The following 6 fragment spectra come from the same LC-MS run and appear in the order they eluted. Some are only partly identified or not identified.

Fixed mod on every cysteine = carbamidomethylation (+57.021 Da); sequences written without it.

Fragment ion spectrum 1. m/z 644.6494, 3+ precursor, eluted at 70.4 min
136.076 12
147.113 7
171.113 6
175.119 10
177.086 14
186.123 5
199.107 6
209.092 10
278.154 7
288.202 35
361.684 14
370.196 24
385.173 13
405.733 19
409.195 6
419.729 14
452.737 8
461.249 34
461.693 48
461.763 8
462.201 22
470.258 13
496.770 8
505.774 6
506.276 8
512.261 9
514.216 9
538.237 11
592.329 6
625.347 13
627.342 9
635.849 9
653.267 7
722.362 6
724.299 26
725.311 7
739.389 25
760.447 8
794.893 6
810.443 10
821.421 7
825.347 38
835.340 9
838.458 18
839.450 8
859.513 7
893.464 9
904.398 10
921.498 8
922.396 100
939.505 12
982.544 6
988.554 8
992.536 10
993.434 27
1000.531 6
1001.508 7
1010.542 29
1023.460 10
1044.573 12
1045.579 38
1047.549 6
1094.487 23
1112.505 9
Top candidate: [Delta:H(2)C(2)]-KGHYLNVTAPTADEMMK (confidence 80%)
Fragment annotation:
m/z 136.076: Imm-Y
m/z 147.113: y1
m/z 171.113: PT-CO internal
m/z 199.107: PT internal
m/z 278.154: y2
m/z 361.684: b6-NH3++
m/z 370.196: b6++
m/z 385.173: PTAD internal
m/z 409.195: y3
m/z 419.729: b7++
m/z 461.249: b8-H2O++
m/z 470.258: b8++
m/z 496.770: b9-H2O++
m/z 505.774: b9++
m/z 512.261: b4
m/z 514.216: PTADE internal
m/z 538.237: y4
m/z 625.347: b5
m/z 653.267: y5
m/z 722.362: b6-NH3
m/z 724.299: y6
m/z 739.389: b6
m/z 825.347: y7
m/z 838.458: b7
m/z 904.398: y8-H2O
m/z 921.498: b8-H2O
m/z 922.396: y8
m/z 939.505: b8
m/z 982.544: a9
m/z 992.536: b9-H2O
m/z 993.434: y9
m/z 1010.542: b9
m/z 1094.487: y10

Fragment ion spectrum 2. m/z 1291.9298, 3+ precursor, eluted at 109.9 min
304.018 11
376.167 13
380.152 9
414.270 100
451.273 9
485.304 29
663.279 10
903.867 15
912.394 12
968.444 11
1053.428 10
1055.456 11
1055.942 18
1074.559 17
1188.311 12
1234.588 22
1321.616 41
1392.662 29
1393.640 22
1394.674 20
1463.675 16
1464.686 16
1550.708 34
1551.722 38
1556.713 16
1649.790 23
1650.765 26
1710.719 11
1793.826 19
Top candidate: DATPM[Oxidation]FVYGVNHNDYNGQAIVSAASCTTNCLAPVAK via the M+1 peak (confidence 55%); else DATPMFVYGVNH[Oxidation]NDYNGQAIVSAASCTTNCLAPVAK via the M+1 peak (confidence 20%); else DATPM[Oxidation]FVYGVNHNDYN[Deamidated]GQAIVSAASCTTNCLAPVAK (confidence 10%)
Fragment annotation under the best match:
m/z 414.270: y4
m/z 485.304: y5
m/z 1055.942: b19++
m/z 1074.559: y10
m/z 1234.588: y11
m/z 1321.616: y12
m/z 1392.662: y13
m/z 1463.675: y14
m/z 1464.686: y14 M+1
m/z 1550.708: y15
m/z 1551.722: y15 M+1
m/z 1649.790: y16

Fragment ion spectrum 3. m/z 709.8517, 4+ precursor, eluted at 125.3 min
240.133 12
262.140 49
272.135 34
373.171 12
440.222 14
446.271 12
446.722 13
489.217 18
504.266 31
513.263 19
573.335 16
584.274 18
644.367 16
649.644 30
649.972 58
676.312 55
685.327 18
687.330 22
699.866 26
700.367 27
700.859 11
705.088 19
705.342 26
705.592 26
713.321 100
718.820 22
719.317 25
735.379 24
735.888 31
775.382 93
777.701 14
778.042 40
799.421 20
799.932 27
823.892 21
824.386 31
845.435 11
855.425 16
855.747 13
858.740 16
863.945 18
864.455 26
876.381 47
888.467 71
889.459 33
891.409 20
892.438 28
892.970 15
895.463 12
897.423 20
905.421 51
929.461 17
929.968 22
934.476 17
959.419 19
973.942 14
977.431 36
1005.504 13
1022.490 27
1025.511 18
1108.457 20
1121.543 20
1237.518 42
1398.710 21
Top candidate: RDPASGEYTMEKAPLYHLVGDIEDK via the M+2 peak (confidence 99%)
Chemical formula: C124H192N32O42S
Matched intensity: 78%
Residues the ladder does not order: R1-D2, P3-A4, S5-G6, P14-L15, G20-D21, I22-E23, D24-K25
Fragment annotation:
m/z 262.140: y2
m/z 272.135: b2
m/z 373.171: y3-H2O
m/z 440.222: b4
m/z 489.217: b9++
m/z 504.266: y4
m/z 513.263: y9++
m/z 584.274: b6
m/z 649.644: b17+++
m/z 649.972: b17+++ M+1
m/z 676.312: y6
m/z 685.327: a7
m/z 687.330: b18+++
m/z 699.866: y12++
m/z 700.367: y12++ M+1
m/z 705.088: p-NH3++++
m/z 705.342: p-NH3++++ M+1
m/z 705.592: p-NH3++++ M+2
m/z 713.321: b7
m/z 718.820: b13++
m/z 719.317: b13++ M+1
m/z 735.379: y13++
m/z 735.888: y13++ M+1
m/z 775.382: y7
m/z 777.701: b21+++
m/z 778.042: b21+++ M+1
m/z 799.421: y14++
m/z 823.892: b15++
m/z 824.386: b15++ M+1
m/z 855.425: y15-NH3++
m/z 863.945: y15++
m/z 876.381: b8
m/z 888.467: y8
m/z 905.421: b16++
m/z 929.461: y16++
m/z 929.968: y16++ M+1
m/z 959.419: b9-H2O
m/z 973.942: b17++
m/z 977.431: b9
m/z 1025.511: y9
m/z 1108.457: b10
m/z 1237.518: b11
m/z 1398.710: y12

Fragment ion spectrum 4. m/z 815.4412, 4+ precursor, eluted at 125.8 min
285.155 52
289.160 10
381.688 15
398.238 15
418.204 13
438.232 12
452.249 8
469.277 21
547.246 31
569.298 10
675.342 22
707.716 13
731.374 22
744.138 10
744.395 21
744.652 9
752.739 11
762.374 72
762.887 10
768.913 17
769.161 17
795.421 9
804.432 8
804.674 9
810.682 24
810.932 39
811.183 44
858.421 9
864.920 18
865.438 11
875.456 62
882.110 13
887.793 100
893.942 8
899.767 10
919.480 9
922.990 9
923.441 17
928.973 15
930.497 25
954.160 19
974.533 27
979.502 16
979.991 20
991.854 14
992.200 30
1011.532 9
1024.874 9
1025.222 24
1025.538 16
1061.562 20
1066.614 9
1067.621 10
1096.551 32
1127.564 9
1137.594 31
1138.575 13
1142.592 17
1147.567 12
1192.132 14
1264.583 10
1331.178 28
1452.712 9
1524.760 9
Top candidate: GQVLAKPGTITPHTKFESEVYVLSKEEGGR via the M+1 peak (confidence 99%)
Chemical formula: C145H233N39O46
Matched intensity: 75%
Residues the ladder does not order: G1-Q2, P7-T11, P12-H13, F16-E17, S18-E19, G28-R30
Fragment annotation:
m/z 285.155: b3
m/z 289.160: y3
m/z 381.688: y7++
m/z 398.238: b4
m/z 418.204: y4
m/z 438.232: y8++
m/z 452.249: b5-NH3
m/z 469.277: b5
m/z 547.246: y5
m/z 569.298: y10++
m/z 675.342: y6
m/z 707.716: b20+++
m/z 731.374: y19+++
m/z 762.374: y7
m/z 768.913: y28++++
m/z 769.161: y28++++ M+1
m/z 810.682: p-H2O++++
m/z 810.932: p-NH3++++
m/z 811.183: p-NH3++++ M+1
m/z 858.421: y8-NH3
m/z 864.920: y15++
m/z 875.456: y8
m/z 887.793: y24+++
m/z 928.973: y16++
m/z 930.497: y25+++
m/z 954.160: y26+++
m/z 974.533: y9
m/z 979.502: y17++
m/z 991.854: y27+++
m/z 1011.532: b19++
m/z 1024.874: y28+++
m/z 1066.614: b11
m/z 1067.621: b11 M+1
m/z 1096.551: y19++
m/z 1137.594: y10
m/z 1138.575: y20-NH3++
m/z 1142.592: b21++
m/z 1192.132: b22++
m/z 1331.178: y24++
m/z 1452.712: y13

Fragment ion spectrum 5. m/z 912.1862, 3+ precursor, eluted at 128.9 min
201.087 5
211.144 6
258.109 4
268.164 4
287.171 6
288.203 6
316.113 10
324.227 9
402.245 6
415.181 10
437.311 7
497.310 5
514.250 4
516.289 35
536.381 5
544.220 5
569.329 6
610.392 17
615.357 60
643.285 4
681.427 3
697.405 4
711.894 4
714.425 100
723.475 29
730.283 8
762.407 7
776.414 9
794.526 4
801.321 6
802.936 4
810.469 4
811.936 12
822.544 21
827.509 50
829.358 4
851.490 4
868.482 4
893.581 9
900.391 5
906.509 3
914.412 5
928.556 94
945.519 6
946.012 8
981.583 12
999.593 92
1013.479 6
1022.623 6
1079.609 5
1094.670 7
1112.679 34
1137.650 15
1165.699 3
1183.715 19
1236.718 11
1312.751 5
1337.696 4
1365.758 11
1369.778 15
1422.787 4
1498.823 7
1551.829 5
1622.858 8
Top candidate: AGKP[Oxidation]LLIIAEDVEGEALATLVVNNLR (confidence 65%)
Fragment annotation:
m/z 201.087: AE internal
m/z 258.109: GEA internal
m/z 288.203: y2
m/z 316.113: AED internal
m/z 402.245: y3
m/z 415.181: AEDV internal
m/z 516.289: y4
m/z 569.329: b11++
m/z 615.357: y5
m/z 711.894: b14++
m/z 714.425: y6
m/z 776.414: b15++
m/z 802.936: b16-H2O++
m/z 811.936: b16++
m/z 822.544: b8
m/z 827.509: y7
m/z 868.482: b17++
m/z 893.581: b9
m/z 906.509: p-NH3+++
m/z 928.556: y8
m/z 945.519: b19-H2O++
m/z 946.012: b19-NH3++
m/z 981.583: y9-H2O
m/z 999.593: y9
m/z 1022.623: b10
m/z 1094.670: y10-H2O
m/z 1112.679: y10
m/z 1137.650: b11
m/z 1165.699: y11-H2O
m/z 1183.715: y11
m/z 1236.718: b12
m/z 1312.751: y12
m/z 1365.758: b13
m/z 1369.778: y13
m/z 1422.787: b14
m/z 1498.823: y14
m/z 1551.829: b15
m/z 1622.858: b16

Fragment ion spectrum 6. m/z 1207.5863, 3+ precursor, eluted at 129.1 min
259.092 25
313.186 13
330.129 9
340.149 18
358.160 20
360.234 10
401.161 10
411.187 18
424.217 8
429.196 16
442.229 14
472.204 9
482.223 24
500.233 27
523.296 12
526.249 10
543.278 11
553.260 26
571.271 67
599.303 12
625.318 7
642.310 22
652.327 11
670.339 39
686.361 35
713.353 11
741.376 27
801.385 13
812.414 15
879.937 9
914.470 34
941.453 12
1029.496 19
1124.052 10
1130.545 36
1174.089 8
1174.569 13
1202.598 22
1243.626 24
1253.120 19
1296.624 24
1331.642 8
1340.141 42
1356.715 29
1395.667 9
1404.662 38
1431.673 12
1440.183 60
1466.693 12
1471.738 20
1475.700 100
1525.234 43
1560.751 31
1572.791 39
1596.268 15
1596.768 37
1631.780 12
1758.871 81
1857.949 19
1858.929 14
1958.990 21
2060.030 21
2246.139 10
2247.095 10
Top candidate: EEVAAAVAAESSTGTWTTVWTDLLTDLDYYKGR via the M+1 peak (confidence 99%)
Chemical formula: C161H243N39O56
Matched intensity: 88%
Residues the ladder does not order: T15-W16, K31-R33
Fragment annotation:
m/z 259.092: b2
m/z 313.186: VAAA internal
m/z 340.149: b3-H2O
m/z 358.160: b3
m/z 360.234: y3
m/z 411.187: b4-H2O
m/z 429.196: b4
m/z 482.223: b5-H2O
m/z 500.233: b5
m/z 523.296: y4
m/z 543.278: a6
m/z 553.260: b6-H2O
m/z 571.271: b6
m/z 652.327: b7-H2O
m/z 670.339: b7
m/z 686.361: y5
m/z 741.376: b8
m/z 801.385: y6
m/z 812.414: b9
m/z 879.937: y14++
m/z 914.470: y7
m/z 941.453: b10
m/z 1029.496: y8
m/z 1130.545: y9
m/z 1174.089: y19++
m/z 1202.598: y20++
m/z 1243.626: y10
m/z 1253.120: y21++
m/z 1296.624: y22++
m/z 1331.642: y23-NH3++
m/z 1340.141: y23++
m/z 1356.715: y11
m/z 1395.667: y24-H2O++
m/z 1404.662: y24++
m/z 1431.673: y25-NH3++
m/z 1440.183: y25++
m/z 1466.693: y26-H2O++
m/z 1471.738: y12
m/z 1475.700: y26++
m/z 1525.234: y27++
m/z 1560.751: y28++
m/z 1572.791: y13
m/z 1596.268: y29++
m/z 1596.768: y29++ M+1
m/z 1631.780: y30++
m/z 1758.871: y14
m/z 1857.949: y15
m/z 1958.990: y16
m/z 2060.030: y17

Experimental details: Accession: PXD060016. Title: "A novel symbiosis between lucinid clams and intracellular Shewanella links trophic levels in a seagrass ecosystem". Digestion was done with trypsin. MS2 spectra: HCD, acquired on Q Exactive HF.